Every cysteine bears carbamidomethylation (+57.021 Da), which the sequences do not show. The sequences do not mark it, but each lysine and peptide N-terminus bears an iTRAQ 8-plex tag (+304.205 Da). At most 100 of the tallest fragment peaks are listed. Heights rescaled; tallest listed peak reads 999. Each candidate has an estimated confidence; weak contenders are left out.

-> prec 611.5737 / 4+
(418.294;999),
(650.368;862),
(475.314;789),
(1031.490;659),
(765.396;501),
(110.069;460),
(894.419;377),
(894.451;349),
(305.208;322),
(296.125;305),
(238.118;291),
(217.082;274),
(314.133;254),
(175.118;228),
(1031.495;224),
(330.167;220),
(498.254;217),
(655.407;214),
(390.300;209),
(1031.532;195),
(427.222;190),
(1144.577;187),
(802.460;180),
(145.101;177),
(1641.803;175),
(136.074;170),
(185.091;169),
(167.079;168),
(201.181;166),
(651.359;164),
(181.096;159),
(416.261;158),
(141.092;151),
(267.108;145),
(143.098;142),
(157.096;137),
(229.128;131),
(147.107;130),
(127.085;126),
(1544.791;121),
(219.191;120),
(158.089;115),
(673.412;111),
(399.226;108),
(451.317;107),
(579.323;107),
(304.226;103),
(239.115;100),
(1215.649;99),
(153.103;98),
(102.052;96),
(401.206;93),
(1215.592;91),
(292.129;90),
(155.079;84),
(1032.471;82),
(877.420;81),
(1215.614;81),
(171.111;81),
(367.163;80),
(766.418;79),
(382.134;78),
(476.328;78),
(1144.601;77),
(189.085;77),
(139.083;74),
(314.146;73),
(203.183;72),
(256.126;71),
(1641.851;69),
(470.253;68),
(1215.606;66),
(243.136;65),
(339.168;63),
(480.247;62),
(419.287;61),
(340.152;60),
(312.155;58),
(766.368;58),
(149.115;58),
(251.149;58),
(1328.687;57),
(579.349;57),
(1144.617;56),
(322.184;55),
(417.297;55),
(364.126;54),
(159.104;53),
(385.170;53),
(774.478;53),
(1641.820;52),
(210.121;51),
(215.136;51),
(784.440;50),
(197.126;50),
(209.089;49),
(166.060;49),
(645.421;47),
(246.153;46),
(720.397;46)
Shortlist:
  IGPTEPSELAIHEN(+0.98)AYGLAR - 0.99
Mass error: -1.7 ppm
Matched intensity: 64%
Backbone bonds with an ion: 16 of 19
Precursor neutral mass: 2442.266 Da
Order not fixed by the main ion series: P3-T4, S7-E8, G17-L18
Annotated peaks:
| m/z | ion |
|---|---|
| 110.069 | imm(H) |
| 127.085 | int. GP-CO |
| 136.074 | imm(Y) |
| 155.079 | int. GP |
| 157.096 | int. PS-CO |
| 167.079 | int. PS-H2O |
| 171.111 | int. GL |
| 175.118 | y1 |
| 185.091 | int. PS |
| 189.085 | int. SE-CO |
| 217.082 | int. SE |
| 229.128 | y2-NH3 |
| 239.115 | int. HE-CO |
| 243.136 | int. EL |
| 246.153 | y2 |
| 251.149 | int. IH |
| 267.108 | int. HE |
| 292.129 | int. AYG |
| 296.125 | int. EPS-H2O |
| 312.155 | int. SEL-H2O |
| 314.133 | int. EPS |
| 322.184 | int. AIH |
| 330.167 | int. SEL |
| 364.126 | int. HEN(+0.98)-H2O |
| 382.134 | int. HEN(+0.98) |
| 385.170 | int. GPTE |
| 390.300 | a1 |
| 401.206 | int. SELA |
| 416.261 | y4 |
| 418.294 | b1 |
| 475.314 | b2 |
| 498.254 | int. PSELA |
| 579.323 | y5 |
| 645.421 | a4 |
| 650.368 | y6 |
| 655.407 | b4-H2O |
| 673.412 | b4 |
| 765.396 | y7 |
| 766.418 | b12-H2O^2 |
| 784.440 | b5-H2O |
| 802.460 | b5 |
| 877.420 | y8-NH3 |
| 894.419 | y8 |
| 1031.490 | y9 |
| 1144.577 | y10 |
| 1215.614 | y11 |
| 1328.687 | y12 |
| 1544.791 | y14 |
| 1641.820 | y15 |

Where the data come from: Material from Arachis hypogaea was analysed. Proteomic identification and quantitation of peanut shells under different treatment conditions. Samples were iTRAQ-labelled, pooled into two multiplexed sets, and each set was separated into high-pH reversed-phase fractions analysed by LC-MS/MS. Conditions of this sample: run type: fraction series; material: shell; extract: high-pH reversed-phase peptide fraction; itraq channels: mixed treatment conditions. Digestion: trypsin. Acquisition was done on TripleTOF 5600.